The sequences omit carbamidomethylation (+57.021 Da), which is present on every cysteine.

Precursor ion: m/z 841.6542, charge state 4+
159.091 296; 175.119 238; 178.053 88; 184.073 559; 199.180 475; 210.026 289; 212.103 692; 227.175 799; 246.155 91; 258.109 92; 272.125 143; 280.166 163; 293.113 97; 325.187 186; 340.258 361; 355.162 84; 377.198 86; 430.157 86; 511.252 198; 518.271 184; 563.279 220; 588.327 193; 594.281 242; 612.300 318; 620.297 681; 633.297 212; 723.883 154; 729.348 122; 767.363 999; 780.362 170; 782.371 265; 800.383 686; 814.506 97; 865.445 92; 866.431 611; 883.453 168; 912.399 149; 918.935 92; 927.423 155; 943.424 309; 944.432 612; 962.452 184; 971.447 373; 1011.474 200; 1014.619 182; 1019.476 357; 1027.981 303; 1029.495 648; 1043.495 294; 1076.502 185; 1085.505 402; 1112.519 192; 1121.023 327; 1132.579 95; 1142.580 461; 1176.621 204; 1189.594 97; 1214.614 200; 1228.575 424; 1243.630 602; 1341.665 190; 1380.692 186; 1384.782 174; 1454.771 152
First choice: VLQEGDSAPNIADLSTEENHTLYVFGWMAR
ID confidence: 0.99
Chemical formula: C148H223N39O49S
Monoisotopic mass: 3362.5878 Da
Error: -0.0 ppm
Backbone bonds with an ion: 15 of 29
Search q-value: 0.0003
Protein match: Protein LEG1 homolog (LOC106607754, A0A1S3S853)
Organism: Salmo salar
Residues the ladder does not order: V1-S7, P9-N10, I11-S15, T16-N19
Fragment annotation:
159.091 296 immonium W; 175.119 238 y1; 178.053 88 none; 184.073 559 none; 199.180 475 none; 210.026 289 none; 212.103 692 none; 227.175 799 none; 246.155 91 y2; 258.109 92 none; 272.125 143 none; 280.166 163 none; 293.113 97 none; 325.187 186 internal-PNI; 340.258 361 none; 355.162 84 none; 377.198 86 y3; 430.157 86 internal-QEGD; 511.252 198 internal-PNIAD; 518.271 184 none; 563.279 220 y4; 588.327 193 none; 594.281 242 none; 612.300 318 none; 620.297 681 y5; 633.297 212 none; 723.883 154 none; 729.348 122 b7; 767.363 999 y6; 780.362 170 none; 782.371 265 b8-H2O; 800.383 686 b8; 814.506 97 none; 865.445 92 none; 866.431 611 y7; 883.453 168 none; 912.399 149 none; 918.935 92 y15-NH3++; 927.423 155 y15++; 943.424 309 none; 944.432 612 none; 962.452 184 y16-NH3++; 971.447 373 none; 1011.474 200 b10; 1014.619 182 none; 1019.476 357 none; 1027.981 303 none; 1029.495 648 y8; 1043.495 294 none; 1076.502 185 y18-NH3++; 1085.505 402 none; 1112.519 192 none; 1121.023 327 none; 1132.579 95 none; 1142.580 461 y9; 1176.621 204 none; 1189.594 97 none; 1214.614 200 none; 1228.575 424 none; 1243.630 602 y10; 1341.665 190 none; 1380.692 186 y11; 1384.782 174 none; 1454.771 152 none

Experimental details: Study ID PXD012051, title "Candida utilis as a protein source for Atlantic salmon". The biological source of the sample is Salmo salar. Digestion of the proteins employed trypsin. Instrument for these spectra: Q Exactive.